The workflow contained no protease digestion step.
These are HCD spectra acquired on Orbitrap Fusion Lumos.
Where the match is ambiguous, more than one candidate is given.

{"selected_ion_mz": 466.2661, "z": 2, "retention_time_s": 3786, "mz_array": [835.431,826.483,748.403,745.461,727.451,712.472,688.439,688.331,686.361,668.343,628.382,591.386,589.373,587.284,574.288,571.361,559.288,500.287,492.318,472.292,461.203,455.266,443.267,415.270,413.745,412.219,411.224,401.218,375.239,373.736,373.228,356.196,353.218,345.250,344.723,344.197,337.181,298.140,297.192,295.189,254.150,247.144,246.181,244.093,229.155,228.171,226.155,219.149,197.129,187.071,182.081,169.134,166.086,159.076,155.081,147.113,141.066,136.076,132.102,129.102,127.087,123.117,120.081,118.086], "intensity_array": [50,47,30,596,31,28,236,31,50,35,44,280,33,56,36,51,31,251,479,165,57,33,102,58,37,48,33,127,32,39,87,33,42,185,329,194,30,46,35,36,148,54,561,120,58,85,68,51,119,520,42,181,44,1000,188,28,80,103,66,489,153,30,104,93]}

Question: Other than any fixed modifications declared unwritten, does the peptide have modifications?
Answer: Nope.

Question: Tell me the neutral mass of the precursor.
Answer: Taking the proton mass 1.00728 off the m/z and then multiplying by 2 gives 930.518 Da.

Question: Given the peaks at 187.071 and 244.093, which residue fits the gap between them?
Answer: It works out to 57.022, which fits glycine (G) (residue mass 57.021).

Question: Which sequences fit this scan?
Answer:
#1 DAGPVFVKV, secure

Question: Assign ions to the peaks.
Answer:
118.09  y(1) +V
246.18  y(2) +K
345.25  y(3) +V
492.32  y(4) +F
591.39  y(5) +V
688.44  y(6) +P
344.72  y(6) 2+
745.46  y(7) +G
187.07  b(2) +DA
244.09  b(3) +G
587.28  b(6) +PVF
228.17  y(2)-H2O
229.16  y(2)-NH3
668.34  b(7)-H2O
159.08  a(2)
559.29  a(6)
127.09  GP-CO internal
155.08  GP internal
169.13  PV-CO internal
197.13  PV internal
219.15  VF-CO internal
247.14  VF internal
254.15  GPV internal
344.20  PVF internal
375.24  FVK internal
401.22  GPVF internal
443.27  PVFV internal
571.36  PVFVK internal
120.08  imm(F)